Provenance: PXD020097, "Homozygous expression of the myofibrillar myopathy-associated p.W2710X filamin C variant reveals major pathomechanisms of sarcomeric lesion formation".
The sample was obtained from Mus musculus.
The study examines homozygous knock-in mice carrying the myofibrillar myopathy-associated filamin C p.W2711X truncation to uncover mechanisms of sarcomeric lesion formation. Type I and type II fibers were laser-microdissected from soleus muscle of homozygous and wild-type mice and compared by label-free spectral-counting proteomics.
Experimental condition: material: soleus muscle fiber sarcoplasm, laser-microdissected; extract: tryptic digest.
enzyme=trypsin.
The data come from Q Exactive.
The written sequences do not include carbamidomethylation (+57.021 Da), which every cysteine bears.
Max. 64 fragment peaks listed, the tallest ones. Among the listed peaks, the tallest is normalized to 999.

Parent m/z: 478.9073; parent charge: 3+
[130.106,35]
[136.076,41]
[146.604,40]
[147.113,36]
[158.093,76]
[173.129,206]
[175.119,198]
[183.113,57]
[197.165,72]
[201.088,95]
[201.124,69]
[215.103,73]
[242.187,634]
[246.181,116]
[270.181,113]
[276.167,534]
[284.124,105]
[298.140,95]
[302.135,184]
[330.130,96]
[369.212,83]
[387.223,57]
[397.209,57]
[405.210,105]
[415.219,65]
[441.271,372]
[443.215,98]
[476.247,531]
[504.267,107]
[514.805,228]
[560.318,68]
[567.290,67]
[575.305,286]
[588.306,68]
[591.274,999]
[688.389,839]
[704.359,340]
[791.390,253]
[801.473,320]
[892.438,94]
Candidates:
1) VDSLQTSLDAETR (confidence 0.99)
Mods: none
Elemental formula: C58H99N17O25
Theoretical neutral mass: 1433.6998 Da
Intensity explained: 53%
Backbone bonds with an ion: 11 of 12
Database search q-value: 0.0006
Neutral mass: 1433.700 Da
Specificity: one end was not made by the enzyme
Residues the ladder does not order: V1-D2
Fragment matches:
[130.106,35] (?)
[136.076,41] (?)
[146.604,40] (?)
[147.113,36] (?)
[158.093,76] (y1-NH3)
[173.129,206] (int SL-CO)
[175.119,198] (y1)
[183.113,57] (int SL-H2O)
[197.165,72] (?)
[201.088,95] (int AE)
[201.124,69] (int SL)
[215.103,73] (b2)
[242.187,634] (?)
[246.181,116] (?)
[270.181,113] (?)
[276.167,534] (y2)
[284.124,105] (b3-H2O)
[298.140,95] (?)
[302.135,184] (b3)
[330.130,96] (?)
[369.212,83] (?)
[387.223,57] (a4)
[397.209,57] (b4-H2O)
[405.210,105] (y3)
[415.219,65] (b4)
[441.271,372] (?)
[443.215,98] (?)
[476.247,531] (y4)
[504.267,107] (?)
[514.805,228] (?)
[560.318,68] (?)
[567.290,67] (y10^2)
[575.305,286] (?)
[588.306,68] (?)
[591.274,999] (y5)
[688.389,839] (?)
[704.359,340] (y6)
[791.390,253] (y7)
[801.473,320] (?)
[892.438,94] (y8)